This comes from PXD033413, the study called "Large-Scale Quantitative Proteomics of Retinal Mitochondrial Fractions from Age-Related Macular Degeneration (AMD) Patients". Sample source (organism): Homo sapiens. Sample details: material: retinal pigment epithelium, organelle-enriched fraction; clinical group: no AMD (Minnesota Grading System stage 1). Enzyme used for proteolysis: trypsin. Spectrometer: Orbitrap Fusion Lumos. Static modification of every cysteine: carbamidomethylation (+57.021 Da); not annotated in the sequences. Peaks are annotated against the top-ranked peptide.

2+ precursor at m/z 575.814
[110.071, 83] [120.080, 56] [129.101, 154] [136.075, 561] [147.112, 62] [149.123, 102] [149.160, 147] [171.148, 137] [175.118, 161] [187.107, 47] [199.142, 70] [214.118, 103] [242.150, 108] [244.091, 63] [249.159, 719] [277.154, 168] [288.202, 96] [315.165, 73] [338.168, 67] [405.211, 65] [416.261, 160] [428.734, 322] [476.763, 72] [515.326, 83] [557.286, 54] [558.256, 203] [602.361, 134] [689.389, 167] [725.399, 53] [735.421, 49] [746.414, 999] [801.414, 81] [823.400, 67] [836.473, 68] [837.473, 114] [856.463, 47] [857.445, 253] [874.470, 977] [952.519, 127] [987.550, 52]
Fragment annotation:
m/z 136.075: immonium Y
m/z 175.118: y1
m/z 187.107: int(SV)
m/z 242.150: int(LQ)
m/z 249.159: a2
m/z 277.154: b2
m/z 288.202: y2
m/z 315.165: int(SVQ)
m/z 405.211: b3
m/z 416.261: y3
m/z 428.734: y8-H2O 2+
m/z 515.326: y4
m/z 602.361: y5
m/z 689.389: y6
m/z 746.414: y7
m/z 856.463: y8-H2O
m/z 857.445: y8-NH3
m/z 874.470: y8
m/z 987.550: y9
Best candidate: YLQGSSVQLR - 99%
PTMs: none; Calculated monoisotopic mass: 1149.6142 Da; Matched intensity: 73%; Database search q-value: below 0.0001; Protein: Vasorin (VASN, Q6EMK4); Species: Homo sapiens; Order not fixed by the main ion series: none